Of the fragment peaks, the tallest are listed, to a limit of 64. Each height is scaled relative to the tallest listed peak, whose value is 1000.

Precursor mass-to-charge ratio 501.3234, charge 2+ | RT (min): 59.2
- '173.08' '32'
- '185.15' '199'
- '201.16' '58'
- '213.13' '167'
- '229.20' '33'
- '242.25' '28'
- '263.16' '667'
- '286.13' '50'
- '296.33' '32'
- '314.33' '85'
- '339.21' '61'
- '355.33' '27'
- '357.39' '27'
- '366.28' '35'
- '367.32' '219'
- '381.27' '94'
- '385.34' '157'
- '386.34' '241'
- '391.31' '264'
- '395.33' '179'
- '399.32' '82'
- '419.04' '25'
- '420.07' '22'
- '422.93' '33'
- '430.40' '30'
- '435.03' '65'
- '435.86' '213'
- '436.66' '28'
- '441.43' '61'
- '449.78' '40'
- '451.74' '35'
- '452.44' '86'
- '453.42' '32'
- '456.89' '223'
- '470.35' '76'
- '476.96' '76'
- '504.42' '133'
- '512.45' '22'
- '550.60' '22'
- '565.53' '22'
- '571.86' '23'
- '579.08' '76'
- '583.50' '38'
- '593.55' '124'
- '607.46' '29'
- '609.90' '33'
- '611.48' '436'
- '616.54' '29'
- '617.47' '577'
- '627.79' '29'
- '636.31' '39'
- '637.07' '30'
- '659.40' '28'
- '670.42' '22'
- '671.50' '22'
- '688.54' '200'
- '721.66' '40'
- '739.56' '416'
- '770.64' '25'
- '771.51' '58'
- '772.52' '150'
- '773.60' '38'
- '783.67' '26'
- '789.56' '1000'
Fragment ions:
| m/z | ion |
|---|---|
| 263.16 | y2 +PF |
| 391.31 | y3 +K |
| 504.42 | y4 +I |
| 617.47 | y5 +I |
| 688.54 | y6 +A |
| 789.56 | y7 +T |
| 395.33 | y7^2+ |
| 213.13 | b2 +LV |
| 314.33 | b3 +T |
| 385.34 | b4 +A |
| 611.48 | b6 +II |
| 739.56 | b7 +K |
| 671.50 | y6-NH3 |
| 771.51 | y7-H2O |
| 772.52 | y7-NH3 |
| 386.34 | y7-H2O^2+ |
| 435.86 | y8-H2O^2+ |
| 296.33 | b3-H2O |
| 367.32 | b4-H2O |
| 593.55 | b6-H2O |
| 721.66 | b7-H2O |
| 185.15 | a2 |
| 583.50 | a6 |
| 773.60 | y7-NH3 iso1 |
Possible sequences: {"LVTAIIKPF": "almost certain, 99%"}
PTMs: none | Monoisotopic mass: 1000.6321 Da | Precursor error: +0.1 ppm | Share of listed intensity explained: 76% | Backbone bonds with an ion: 6 of 8 | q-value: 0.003 | Observed mass: 1000.632 Da | Order not shown by the fragments: L1-V2, P8-F9

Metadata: The proteins had been digested by trypsin. Fragment tolerance: 0.5 m/z.